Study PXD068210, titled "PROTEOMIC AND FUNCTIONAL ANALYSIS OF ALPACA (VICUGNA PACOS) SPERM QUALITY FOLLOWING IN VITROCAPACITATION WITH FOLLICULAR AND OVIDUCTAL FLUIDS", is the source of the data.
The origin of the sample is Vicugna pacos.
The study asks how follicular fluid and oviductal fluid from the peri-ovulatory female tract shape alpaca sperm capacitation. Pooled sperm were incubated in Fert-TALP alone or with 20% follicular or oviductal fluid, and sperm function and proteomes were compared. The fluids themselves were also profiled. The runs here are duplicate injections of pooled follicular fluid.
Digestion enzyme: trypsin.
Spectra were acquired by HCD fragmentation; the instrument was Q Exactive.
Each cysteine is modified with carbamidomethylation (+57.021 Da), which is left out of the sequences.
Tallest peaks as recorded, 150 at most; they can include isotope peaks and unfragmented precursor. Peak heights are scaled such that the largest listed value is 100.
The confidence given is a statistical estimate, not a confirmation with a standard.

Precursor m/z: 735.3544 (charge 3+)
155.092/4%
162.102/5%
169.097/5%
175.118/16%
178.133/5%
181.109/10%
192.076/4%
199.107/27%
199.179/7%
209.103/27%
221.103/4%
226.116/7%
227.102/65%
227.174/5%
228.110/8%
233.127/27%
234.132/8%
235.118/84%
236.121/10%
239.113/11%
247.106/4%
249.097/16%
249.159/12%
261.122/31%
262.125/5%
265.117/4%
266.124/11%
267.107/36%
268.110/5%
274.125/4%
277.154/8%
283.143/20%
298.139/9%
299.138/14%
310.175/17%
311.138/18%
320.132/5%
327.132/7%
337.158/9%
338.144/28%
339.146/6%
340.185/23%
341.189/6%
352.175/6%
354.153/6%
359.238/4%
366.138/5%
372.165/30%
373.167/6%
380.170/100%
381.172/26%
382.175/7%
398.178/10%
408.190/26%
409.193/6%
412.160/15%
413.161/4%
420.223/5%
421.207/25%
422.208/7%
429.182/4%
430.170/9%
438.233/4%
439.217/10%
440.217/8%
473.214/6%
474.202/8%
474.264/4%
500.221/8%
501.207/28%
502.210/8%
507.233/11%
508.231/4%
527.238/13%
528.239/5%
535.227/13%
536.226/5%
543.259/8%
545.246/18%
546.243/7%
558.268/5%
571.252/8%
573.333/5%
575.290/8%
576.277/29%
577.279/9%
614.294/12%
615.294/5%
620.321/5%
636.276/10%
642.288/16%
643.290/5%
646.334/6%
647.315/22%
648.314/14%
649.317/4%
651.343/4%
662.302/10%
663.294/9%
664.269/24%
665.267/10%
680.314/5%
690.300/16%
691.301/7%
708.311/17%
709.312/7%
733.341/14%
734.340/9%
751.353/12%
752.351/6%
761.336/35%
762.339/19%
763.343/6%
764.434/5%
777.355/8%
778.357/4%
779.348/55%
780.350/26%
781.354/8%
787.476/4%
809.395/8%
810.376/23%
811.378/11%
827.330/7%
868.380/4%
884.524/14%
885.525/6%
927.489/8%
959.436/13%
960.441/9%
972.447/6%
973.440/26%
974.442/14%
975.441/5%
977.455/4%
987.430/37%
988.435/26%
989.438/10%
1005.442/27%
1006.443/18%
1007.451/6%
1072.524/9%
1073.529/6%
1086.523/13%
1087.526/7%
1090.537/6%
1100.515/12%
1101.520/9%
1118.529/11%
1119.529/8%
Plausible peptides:
  HPYFYAPELLYYAHQ[+0.9840]YK 0.98
Explained intensity: 59%
Backbone bonds with an ion: 13 of 16
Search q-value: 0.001
Peak identities: 235.118: b(2) | 236.121: b(2)+i | 298.139: internal APE | 310.175: y(2) | 338.144: internal AHQ[+0.9840] | 339.146: internal AHQ[+0.9840]+i | 340.185: internal PEL | 341.189: internal PEL+i | 372.165: internal YAH | 373.167: internal YAH+i | 380.170: b(3)-H2O | 381.172: b(3)-H2O+i | 382.175: internal FYA | 398.178: b(3) | 408.190: internal PYF | 409.193: internal PYF+i | 421.207: y(3)-H2O | 422.208: y(3)-H2O+i | 430.170: internal HQ[+0.9840]Y | 439.217: y(3) | 440.217: internal LYY | 474.202: internal YFY | 501.207: internal YAHQ[+0.9840] | 502.210: internal YAHQ[+0.9840]+i | 527.238: b(4)-H2O | 528.239: b(4)-H2O+i | 535.227: internal YYAH | 536.226: internal YYAH+i | 545.246: b(4) | 558.268: y(4)-H2O | 571.252: internal PYFY | 576.277: y(4) | 577.279: y(4)+i | 642.288: internal PYFYA | 643.290: internal PYFYA+i | 647.315: y(5) | 648.314: y(5)+i | 649.317: y(5)+2i | 680.314: a(5) | 690.300: b(5)-H2O | 691.301: b(5)-H2O+i | 708.311: b(5) | 709.312: b(5)+i | 751.353: a(6) | 752.351: a(6)+i | 761.336: b(6)-H2O | 762.339: b(6)-H2O+i | 763.343: b(6)-H2O+2i | 779.348: b(6) | 780.350: b(6)+i | 781.354: b(6)+2i | 810.376: y(6) | 811.378: y(6)+i | 973.440: y(7) | 974.442: y(7)+i | 975.441: y(7)+2i | 977.455: a(8) | 987.430: b(8)-H2O | 988.435: b(8)-H2O+i | 989.438: b(8)-H2O+2i | 1005.442: b(8) | 1006.443: b(8)+i | 1007.451: b(8)+2i | 1086.523: y(8) | 1087.526: y(8)+i | 1090.537: a(9) | 1100.515: b(9)-H2O | 1101.520: b(9)-H2O+i | 1118.529: b(9) | 1119.529: b(9)+i